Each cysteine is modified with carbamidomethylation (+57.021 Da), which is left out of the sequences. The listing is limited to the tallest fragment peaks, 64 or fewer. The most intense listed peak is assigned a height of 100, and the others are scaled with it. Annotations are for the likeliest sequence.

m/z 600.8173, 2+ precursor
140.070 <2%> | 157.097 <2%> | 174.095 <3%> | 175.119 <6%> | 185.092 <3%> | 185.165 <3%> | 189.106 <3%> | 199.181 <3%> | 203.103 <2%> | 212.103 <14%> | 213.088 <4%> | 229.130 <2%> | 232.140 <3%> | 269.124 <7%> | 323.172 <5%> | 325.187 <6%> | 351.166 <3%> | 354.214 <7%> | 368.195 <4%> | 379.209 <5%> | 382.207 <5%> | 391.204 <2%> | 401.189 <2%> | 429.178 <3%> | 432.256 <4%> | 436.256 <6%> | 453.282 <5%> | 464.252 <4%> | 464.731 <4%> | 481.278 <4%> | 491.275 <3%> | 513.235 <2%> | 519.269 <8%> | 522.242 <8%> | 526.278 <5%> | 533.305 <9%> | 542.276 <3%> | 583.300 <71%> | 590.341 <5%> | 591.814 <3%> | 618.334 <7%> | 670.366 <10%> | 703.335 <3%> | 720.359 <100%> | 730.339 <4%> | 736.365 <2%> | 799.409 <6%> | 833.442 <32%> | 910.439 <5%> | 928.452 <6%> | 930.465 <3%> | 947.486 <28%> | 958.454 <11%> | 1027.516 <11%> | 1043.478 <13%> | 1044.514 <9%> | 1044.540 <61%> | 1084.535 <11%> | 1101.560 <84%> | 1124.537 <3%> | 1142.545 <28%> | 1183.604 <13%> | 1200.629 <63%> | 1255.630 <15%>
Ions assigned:
* 175.119 = y1 +R
* 232.140 = y2 +G
* 379.209 = y3 +F
* 526.278 = y4 +F
* 583.300 = y5 +G
* 720.359 = y6 +H
* 833.442 = y7 +L
* 947.486 = y8 +N
* 1044.540 = y9 +P
* 1101.560 = y10 +G
* 157.097 = b2 +VG
* 368.195 = b4 +PN
* 481.278 = b5 +L
* 618.334 = b6 +H
* 703.335 = y6-NH3
* 930.465 = y8-NH3
* 1027.516 = y9-NH3
* 1084.535 = y10-NH3
* 351.166 = b4-NH3
* 464.252 = b5-NH3
* 453.282 = a5
* 590.341 = a6
* 591.814 = precursor-H2O++
* 1200.629 = precursor
* 212.103 = internal PN
* 269.124 = internal GPN
* 325.187 = internal PNL
* 382.207 = internal GPNL
* 519.269 = internal PNLHG
Likeliest peptide: VGPNLHGFFGR
Certainty: very high, 99%
Mods: none; Elemental formula: C56H81N17O13; Calculated mass: 1199.6200 Da; Mass error: +0.1 ppm; Explained intensity: 73%; Bond coverage: 10 of 10; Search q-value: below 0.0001; Protein match: Cytochrome c (LOC113492628, A0A7E5VCH5); Precursor neutral mass: 1199.620 Da

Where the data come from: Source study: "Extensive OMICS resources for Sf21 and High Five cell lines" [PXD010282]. Organisms in this study: Spodoptera frugiperda and Trichoplusia ni. Experimental condition: strain: High Five; material: cells; extract: tryptic peptides, high pH reversed-phase prefractionated; method: MaxQuant Andromeda peak list, HCD FTMS. Proteolysis: trypsin. The peak lists were processed by MaxQuant, which moves fragments of known charge to their 1+ m/z.